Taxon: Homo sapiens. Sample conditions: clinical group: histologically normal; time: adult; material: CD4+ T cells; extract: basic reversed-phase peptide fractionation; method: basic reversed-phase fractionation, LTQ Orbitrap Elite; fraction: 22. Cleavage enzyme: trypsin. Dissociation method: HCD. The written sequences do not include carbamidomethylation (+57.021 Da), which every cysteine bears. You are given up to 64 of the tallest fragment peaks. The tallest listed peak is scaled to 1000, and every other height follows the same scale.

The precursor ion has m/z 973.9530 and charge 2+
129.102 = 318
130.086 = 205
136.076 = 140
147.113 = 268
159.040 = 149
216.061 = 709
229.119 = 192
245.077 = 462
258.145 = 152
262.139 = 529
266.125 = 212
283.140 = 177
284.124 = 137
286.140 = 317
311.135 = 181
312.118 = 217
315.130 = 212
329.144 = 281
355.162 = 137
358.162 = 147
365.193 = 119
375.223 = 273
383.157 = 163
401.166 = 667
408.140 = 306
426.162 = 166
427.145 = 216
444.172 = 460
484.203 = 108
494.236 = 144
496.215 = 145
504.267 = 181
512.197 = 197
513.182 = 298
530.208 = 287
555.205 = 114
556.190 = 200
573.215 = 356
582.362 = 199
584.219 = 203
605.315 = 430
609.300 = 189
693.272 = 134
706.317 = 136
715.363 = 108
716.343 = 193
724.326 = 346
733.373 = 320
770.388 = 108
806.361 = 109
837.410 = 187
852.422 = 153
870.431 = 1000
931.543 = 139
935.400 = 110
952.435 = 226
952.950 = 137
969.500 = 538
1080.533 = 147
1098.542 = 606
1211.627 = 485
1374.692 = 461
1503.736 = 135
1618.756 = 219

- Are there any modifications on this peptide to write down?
  Yes, it is modified: carbamylation on the N-terminus and deamidation on N1.

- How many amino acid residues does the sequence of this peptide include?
  16 residues long.

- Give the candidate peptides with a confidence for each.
  (+43.01)-N(+0.98)GLDEYLEVHQTELDK - secure, 99%

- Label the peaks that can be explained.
  870.431 (y7) | 216.061 (b2) | 1098.542 (y9) | 969.500 (y8) | 262.139 (y2) | 1211.627 (y10) | 245.077 (int DE) | 1374.692 (y11) | 444.172 (b4) | 605.315 (y5) | 573.215 (b5) | 733.373 (y6) | 129.102 (y1-H2O) | 286.140 (int GLD) | 408.140 (int DEY) | 329.144 (b3) | 375.223 (y3) | 147.113 (y1) | 1618.756 (y13) | 312.118 (b3-NH3) | 427.145 (b4-NH3) | 266.125 (int HQ) | 130.086 (y1-NH3) | 556.190 (b5-NH3) | 716.343 (y6-NH3) | 229.119 (int LD) | 311.135 (b3-H2O) | 504.267 (y4) | 426.162 (b4-H2O) | 852.422 (y7-H2O) | 159.040 (b1) | 1080.533 (y9-H2O) | 358.162 (int LDE) | 496.215 (int HQTE) | 494.236 (int EVHQ) | 136.076 (Imm-Y) | 1503.736 (y12) | 365.193 (int VHQ) | 555.205 (b5-H2O) | 715.363 (y6-H2O)

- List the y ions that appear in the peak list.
  y1, y2, y3, y4, y5, y6, y7, y8, y9, y10, y11, y12 and y13.

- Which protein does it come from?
  Rho family-interacting cell polarization regulator 2 (RIPOR2, Q9Y4F9), residues 83 to 98.

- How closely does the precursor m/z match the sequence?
  Since the calculated m/z is 973.9525, the error works out to +0.5 ppm.